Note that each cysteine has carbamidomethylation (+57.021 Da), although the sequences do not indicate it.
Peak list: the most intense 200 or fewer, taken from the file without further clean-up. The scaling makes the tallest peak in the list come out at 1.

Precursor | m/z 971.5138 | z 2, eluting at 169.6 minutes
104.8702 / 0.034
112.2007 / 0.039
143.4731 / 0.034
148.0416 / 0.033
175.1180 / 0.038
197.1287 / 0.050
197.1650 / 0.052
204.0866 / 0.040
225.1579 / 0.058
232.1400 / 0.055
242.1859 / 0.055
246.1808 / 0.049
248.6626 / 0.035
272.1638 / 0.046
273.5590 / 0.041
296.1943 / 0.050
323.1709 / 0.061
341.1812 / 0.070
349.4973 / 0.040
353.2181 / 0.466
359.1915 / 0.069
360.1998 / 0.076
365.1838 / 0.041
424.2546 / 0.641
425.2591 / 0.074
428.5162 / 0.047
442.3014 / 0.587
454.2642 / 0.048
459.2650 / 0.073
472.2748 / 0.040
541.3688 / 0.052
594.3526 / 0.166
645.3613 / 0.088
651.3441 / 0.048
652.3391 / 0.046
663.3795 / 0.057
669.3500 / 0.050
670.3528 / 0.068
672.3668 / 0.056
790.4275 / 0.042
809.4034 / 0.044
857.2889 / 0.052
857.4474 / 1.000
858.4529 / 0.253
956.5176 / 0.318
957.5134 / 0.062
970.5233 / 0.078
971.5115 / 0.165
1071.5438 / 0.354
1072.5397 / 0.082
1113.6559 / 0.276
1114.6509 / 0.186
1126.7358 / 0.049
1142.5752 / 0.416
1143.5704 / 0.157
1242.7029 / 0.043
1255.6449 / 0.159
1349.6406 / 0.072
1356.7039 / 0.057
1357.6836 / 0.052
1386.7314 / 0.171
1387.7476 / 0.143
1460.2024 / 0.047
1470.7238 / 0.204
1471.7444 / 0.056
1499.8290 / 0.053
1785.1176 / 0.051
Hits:
1. SLGTLNTLADVPDSVVQGR	0.99
PTMs: none
Formula: C82H140N24O30
Protein match: Beta-1,4 N-acetylgalactosaminyltransferase 2 (B4GALNT2, Q8NHY0)
Position in protein: 232-250
Taxon: Homo sapiens
Precursor neutral mass: 1941.013 Da
Stretches of unproven order: S1-T4, P12-D13, S14-V15
Fragment matches: 857.45 y8, 1142.58 y11, 1071.54 y10, 956.52 y9, 858.45 y8 M+1, 971.51 p++, 1255.64 y12, 1143.57 y11 M+1, 645.36 y6, 1072.54 y10 M+1, 360.20 y3, 459.27 y4, 341.18 b4-H2O, 359.19 b4, 670.35 y13-NH3++, 957.51 y9 M+1, 1356.70 y13, 232.14 y2, 669.35 b7-H2O, 197.13 int(VP), 454.26 b5-H2O, 472.27 b5, 175.12 y1

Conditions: In terms of species, the sample is from Homo sapiens. Fragmentation mode: HCD.